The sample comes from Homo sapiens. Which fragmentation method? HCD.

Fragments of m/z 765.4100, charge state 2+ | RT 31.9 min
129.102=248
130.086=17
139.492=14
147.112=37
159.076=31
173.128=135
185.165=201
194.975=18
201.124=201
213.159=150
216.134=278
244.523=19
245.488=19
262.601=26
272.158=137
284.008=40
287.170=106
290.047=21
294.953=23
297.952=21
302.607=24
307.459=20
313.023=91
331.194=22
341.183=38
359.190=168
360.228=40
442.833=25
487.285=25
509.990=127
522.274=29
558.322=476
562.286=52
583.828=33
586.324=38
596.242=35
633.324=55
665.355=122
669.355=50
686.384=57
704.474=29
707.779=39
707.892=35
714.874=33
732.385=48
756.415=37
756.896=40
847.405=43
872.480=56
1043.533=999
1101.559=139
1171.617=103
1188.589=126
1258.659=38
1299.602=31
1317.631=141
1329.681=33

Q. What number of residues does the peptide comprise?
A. Residues: 15.

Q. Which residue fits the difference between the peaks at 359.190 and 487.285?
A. gap=128.095; residue=lysine (K); residue mass=128.095

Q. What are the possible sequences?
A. SLASKPVDVASDNVK
Probability correct: 0.99

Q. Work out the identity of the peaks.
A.
| m/z | ion |
|---|---|
| 147.112 | y1 |
| 360.228 | y3 |
| 562.286 | y5 |
| 633.324 | y6 |
| 732.385 | y7 |
| 847.405 | y8 |
| 1043.533 | y10 |
| 522.274 | y10(2+) |
| 1171.617 | y11 |
| 586.324 | y11(2+) |
| 1258.659 | y12 |
| 1329.681 | y13 |
| 665.355 | y13(2+) |
| 201.124 | b2 |
| 272.158 | b3 |
| 359.190 | b4 |
| 487.285 | b5 |
| 129.102 | y1-18 |
| 130.086 | y1-17 |
| 341.183 | b4-18 |
| 173.128 | a2 |
| 331.194 | a4 |
| 756.415 | prec-18(2+) |
| 756.896 | prec-17(2+) |
| 159.076 | internal AS |
| 216.134 | internal SK |
| 287.170 | internal ASK |

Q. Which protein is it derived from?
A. Trimeric intracellular cation channel type B (TMEM38B, Q9NVV0), residues 269 to 283.

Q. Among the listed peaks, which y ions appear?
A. y1, y3, y5, y6, y7, y8, y10, y11, y12 and y13.

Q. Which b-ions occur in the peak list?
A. b2, b3, b4 and b5.

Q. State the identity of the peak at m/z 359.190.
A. For m/z 359.190, the assignment is b4: the first 4 residues (SLAS), charge 1+.